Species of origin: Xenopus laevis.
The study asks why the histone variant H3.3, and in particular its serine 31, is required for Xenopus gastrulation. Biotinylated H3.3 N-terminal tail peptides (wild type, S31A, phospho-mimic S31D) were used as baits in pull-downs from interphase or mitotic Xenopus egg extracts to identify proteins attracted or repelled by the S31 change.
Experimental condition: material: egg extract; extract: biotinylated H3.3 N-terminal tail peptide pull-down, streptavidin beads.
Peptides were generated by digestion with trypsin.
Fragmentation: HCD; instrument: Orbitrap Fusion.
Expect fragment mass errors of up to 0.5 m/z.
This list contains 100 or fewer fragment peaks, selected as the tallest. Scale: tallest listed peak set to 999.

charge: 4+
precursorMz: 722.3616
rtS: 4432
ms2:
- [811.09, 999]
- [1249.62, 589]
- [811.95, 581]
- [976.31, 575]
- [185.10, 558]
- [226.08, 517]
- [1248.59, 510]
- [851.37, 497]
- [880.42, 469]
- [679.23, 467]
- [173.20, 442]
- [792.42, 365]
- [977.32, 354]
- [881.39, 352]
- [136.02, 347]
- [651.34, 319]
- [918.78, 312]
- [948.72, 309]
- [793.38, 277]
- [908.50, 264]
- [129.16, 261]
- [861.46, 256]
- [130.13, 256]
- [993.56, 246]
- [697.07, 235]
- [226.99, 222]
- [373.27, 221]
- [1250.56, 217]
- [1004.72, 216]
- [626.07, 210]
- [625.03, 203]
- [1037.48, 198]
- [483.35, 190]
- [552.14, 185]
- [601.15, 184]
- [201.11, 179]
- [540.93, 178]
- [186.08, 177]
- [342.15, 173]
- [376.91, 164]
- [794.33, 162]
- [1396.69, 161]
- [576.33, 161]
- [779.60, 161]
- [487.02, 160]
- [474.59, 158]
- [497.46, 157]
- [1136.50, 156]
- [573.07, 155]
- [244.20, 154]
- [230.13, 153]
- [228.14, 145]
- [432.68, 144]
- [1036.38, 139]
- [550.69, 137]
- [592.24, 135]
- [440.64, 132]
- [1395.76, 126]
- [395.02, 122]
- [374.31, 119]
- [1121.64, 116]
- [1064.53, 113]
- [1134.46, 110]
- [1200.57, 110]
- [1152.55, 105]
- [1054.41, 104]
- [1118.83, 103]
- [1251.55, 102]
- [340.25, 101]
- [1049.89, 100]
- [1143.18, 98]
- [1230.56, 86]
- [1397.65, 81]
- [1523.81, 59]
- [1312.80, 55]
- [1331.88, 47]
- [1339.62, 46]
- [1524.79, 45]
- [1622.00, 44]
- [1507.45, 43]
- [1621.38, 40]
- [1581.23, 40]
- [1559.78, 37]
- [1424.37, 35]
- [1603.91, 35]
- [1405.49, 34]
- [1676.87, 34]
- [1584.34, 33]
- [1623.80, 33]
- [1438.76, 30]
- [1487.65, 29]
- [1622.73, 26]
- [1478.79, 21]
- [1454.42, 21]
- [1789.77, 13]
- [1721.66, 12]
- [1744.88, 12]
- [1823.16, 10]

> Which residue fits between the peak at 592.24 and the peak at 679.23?
Gap 86.99: serine (S), residue mass 87.03.

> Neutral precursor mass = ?
Neutral mass: 2885.417 Da; formula: (m/z − 1.00728) × 4.

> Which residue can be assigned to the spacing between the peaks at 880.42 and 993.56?
Spacing 113.14 -> leucine or isoleucine (L/I), residue mass 113.08.

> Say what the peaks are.
y5+ at 592.24; y6+ at 679.23; y6++ at 340.25; y7+ at 792.42; y10++ at 576.33; y11+ at 1248.59; y12+ at 1395.76; y13+ at 1523.81; y14++ at 811.09; y15++ at 861.46; y20++ at 1118.83; b5+ at 552.14; b6+ at 651.34; b7++ at 376.91; b8+ at 880.42; b8++ at 440.64; b9+ at 993.56; b9++ at 497.46; b10+ at 1064.53; y1-H2O+ at 129.16; y10-NH3+ at 1134.46; y11-H2O+ at 1230.56; b12-NH3+ at 1249.62; y2-H2O+ or y4-H2O++ at 244.20; y11++ or b12-H2O++ at 625.03; b12-NH3+ 13C at 1250.56; y13+ 13C at 1524.79

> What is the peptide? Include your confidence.
GHNGWVTQIATTPQFPDMILSSSRDK (99%)